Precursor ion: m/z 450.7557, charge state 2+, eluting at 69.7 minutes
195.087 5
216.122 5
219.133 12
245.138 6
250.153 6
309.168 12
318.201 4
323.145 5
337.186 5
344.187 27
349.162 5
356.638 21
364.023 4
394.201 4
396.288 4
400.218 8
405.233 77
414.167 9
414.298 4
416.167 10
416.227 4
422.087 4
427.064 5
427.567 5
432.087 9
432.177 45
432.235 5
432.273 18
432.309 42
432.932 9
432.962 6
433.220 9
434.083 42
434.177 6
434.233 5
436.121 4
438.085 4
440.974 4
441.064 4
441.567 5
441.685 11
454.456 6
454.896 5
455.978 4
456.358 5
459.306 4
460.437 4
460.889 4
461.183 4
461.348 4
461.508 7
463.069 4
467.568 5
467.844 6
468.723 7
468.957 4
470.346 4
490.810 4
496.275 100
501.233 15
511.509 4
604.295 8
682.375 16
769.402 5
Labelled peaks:
219.133  y2 +SL
318.201  y3 +V
405.233  y4 +S
496.275  b5
682.375  b7 +SV
769.402  b8 +S
Rank 1: IEPGVSVSL
Reliability: good, 95%
Chemical formula: C40H69N9O14; Precursor mass error: +0.5 ppm; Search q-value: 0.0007; Taxon: Homo sapiens; Neutral mass: 899.497 Da

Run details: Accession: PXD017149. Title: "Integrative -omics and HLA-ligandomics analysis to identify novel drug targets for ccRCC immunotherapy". Organism of origin: Homo sapiens. The sample: material: tumor tissue; clinical group: clear cell renal cell carcinoma; extract: HLA class I peptides (W6/32 immunoprecipitation). Proteolytic digestion was not part of the sample preparation. Fragment spectra were generated by CID and measured on LTQ Orbitrap.